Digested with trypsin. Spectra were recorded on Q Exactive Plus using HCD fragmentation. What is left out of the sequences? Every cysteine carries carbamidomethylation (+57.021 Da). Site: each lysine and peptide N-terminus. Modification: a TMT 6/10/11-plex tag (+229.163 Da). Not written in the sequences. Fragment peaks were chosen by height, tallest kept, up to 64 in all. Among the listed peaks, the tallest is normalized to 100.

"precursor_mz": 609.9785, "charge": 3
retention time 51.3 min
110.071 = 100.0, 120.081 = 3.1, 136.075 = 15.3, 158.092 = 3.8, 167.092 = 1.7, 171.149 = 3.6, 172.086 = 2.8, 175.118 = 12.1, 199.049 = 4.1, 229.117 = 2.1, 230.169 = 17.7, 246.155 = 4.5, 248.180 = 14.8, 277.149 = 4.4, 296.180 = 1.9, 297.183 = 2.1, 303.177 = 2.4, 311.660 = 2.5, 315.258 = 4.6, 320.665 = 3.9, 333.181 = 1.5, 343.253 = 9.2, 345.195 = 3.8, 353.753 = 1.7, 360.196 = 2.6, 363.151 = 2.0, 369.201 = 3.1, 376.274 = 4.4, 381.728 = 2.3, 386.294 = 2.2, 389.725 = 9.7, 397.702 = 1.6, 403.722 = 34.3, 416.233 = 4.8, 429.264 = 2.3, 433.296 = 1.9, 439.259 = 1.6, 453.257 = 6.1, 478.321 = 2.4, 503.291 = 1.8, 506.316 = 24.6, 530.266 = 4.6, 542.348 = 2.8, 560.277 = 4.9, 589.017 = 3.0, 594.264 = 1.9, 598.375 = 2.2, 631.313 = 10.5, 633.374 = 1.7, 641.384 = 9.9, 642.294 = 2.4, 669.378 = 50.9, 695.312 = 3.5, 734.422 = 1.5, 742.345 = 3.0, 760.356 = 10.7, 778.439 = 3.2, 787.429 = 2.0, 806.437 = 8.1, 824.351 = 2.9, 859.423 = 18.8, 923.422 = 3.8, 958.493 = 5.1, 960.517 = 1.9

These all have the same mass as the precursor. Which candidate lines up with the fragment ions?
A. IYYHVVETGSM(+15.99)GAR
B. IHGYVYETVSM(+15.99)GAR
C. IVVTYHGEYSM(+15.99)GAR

IYYHVVETGSM(+15.99)GAR, choice A.

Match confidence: 0.99
Matched peaks: 110.071: immonium H, 136.075: immonium Y, 158.092: y1-NH3, 175.118: y1, 229.117: internal VE, 230.169: tag ion, 246.155: y2, 303.177: y3, 315.258: a1, 343.253: b1, 403.722: b4²⁺, 453.257: b5²⁺, 478.321: a2, 506.316: b2, 530.266: y6-CH4SO, 594.264: y6, 631.313: y7-CH4SO, 641.384: a3, 669.378: b3, 695.312: y7, 760.356: y8-CH4SO, 778.439: a4, 806.437: b4, 824.351: y8, 859.423: y9-CH4SO, 923.422: y9, 958.493: y10-CH4SO